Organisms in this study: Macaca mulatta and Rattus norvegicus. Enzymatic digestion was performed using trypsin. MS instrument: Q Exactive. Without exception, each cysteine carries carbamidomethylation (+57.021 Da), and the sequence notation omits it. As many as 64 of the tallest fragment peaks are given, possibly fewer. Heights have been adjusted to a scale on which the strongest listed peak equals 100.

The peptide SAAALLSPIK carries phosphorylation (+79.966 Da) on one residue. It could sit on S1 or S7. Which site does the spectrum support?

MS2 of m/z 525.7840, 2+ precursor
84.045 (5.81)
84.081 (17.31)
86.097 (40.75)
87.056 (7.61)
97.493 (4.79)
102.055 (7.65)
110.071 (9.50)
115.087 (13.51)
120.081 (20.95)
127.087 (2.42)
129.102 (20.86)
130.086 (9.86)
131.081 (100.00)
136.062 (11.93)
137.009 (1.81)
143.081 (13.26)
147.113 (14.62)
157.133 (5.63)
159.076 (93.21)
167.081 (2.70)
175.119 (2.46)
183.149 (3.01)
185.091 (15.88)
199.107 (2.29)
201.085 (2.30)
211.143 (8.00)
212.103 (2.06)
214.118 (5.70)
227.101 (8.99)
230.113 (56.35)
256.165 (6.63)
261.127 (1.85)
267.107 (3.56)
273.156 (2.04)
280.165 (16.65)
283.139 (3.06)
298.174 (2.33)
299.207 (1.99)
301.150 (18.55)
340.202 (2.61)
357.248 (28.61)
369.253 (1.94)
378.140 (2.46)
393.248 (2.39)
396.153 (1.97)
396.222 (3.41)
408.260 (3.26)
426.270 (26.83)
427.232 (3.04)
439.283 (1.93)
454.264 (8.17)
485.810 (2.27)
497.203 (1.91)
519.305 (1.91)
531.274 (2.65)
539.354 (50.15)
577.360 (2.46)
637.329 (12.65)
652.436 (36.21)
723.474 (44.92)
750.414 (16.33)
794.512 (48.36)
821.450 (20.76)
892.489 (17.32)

S7 accounts for b2 at 159.076, b3 at 230.113 and y7 at 821.450, which S1 cannot do. The modification resides on S7; written in full, SAAALLS[Phospho]PIK.

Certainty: near certain, 99%
Peak annotations:
m/z 84.081: K-NH3 immonium
m/z 86.097: L/I immonium
m/z 115.087: int(AA-CO)
m/z 129.102: y1-H2O
m/z 130.086: y1-NH3
m/z 131.081: a2
m/z 143.081: int(AA)
m/z 147.113: y1
m/z 159.076: b2
m/z 183.149: int(PI-CO)
m/z 211.143: int(PI)
m/z 212.103: b3-H2O
m/z 214.118: int(AAA)
m/z 230.113: b3
m/z 256.165: int(AAL)
m/z 273.156: a4
m/z 283.139: b4-H2O
m/z 301.150: b4
m/z 357.248: y3
m/z 378.140: int(LS[Phospho]P)
m/z 396.222: b5-H2O
m/z 426.270: y4-H3PO4
m/z 539.354: y5-H3PO4
m/z 637.329: y5
m/z 652.436: y6-H3PO4
m/z 723.474: y7-H3PO4
m/z 750.414: y6
m/z 794.512: y8-H3PO4
m/z 821.450: y7
m/z 892.489: y8